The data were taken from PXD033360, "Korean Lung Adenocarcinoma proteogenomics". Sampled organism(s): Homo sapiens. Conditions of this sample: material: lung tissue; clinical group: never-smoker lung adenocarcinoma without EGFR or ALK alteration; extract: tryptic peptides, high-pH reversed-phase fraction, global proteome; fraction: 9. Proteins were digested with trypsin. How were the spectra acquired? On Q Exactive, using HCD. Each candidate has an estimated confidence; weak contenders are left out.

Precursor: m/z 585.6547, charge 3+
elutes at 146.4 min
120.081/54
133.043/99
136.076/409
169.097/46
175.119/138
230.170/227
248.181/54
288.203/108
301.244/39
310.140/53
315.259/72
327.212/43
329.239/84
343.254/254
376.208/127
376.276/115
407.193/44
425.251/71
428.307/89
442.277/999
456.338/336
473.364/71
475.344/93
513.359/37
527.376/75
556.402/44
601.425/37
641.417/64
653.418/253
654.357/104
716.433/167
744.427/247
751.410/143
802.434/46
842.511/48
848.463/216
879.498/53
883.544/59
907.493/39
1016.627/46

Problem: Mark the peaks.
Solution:
175.119 y1
442.277 y4
654.357 y6
751.410 y7
376.208 y7(2+)
848.463 y8
343.254 b1
456.338 b2
744.427 b4
907.493 b5
327.212 y3-H2O
425.251 y4-NH3
315.259 a1
556.402 a3
716.433 a4
879.498 a5
169.097 internal-PA
310.140 internal-PPD
407.193 internal-PPPD
133.043 Imm-C(cam)
136.076 Imm-Y
230.170 cleaved tag

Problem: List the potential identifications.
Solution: (tmt)-LLQC(cam)YPPPDPAVR
Assignment confidence: 99%
Looks chimeric with: (tmt)-VIAQLEIR, charge 2, m/z 585.87; its peaks: y2 288.203, b3 513.359, b4 641.417, y7 842.511, b6 883.544